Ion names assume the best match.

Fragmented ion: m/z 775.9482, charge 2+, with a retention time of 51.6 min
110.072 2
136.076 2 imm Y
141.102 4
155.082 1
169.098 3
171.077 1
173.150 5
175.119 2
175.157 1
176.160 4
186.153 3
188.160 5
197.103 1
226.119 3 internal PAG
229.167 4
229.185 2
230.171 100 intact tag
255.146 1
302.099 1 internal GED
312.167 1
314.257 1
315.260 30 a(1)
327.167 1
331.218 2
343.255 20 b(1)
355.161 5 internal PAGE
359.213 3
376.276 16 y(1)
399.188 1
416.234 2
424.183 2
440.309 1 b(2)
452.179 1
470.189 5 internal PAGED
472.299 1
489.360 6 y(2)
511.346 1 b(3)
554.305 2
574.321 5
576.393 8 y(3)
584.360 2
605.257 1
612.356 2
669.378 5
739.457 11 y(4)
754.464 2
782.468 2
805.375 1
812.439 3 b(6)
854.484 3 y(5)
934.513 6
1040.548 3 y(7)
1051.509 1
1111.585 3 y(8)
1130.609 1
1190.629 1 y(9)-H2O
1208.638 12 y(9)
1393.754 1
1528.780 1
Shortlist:
- [+229.1629]-IPAGEDYSLK[+229.1629] [confident, 99%]
Modifications: a TMT 6/10/11-plex tag on the N-terminus and a TMT 6/10/11-plex tag on K10
Formula: C65[13C]8H117N13[15N]2O21
Theoretical neutral mass: 1549.8758 Da
Precursor error: +3.9 ppm
From protein: Protein SGT1 homolog (Sugt1, Q9CX34)
Protein positions: 183-192
Species: Mus musculus
Observed mass: 1549.882 Da

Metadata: organism=Mus musculus. Recorded for this sample: material: skeletal muscle. Cleaved with trypsin. The spectra were recorded on Q Exactive HF.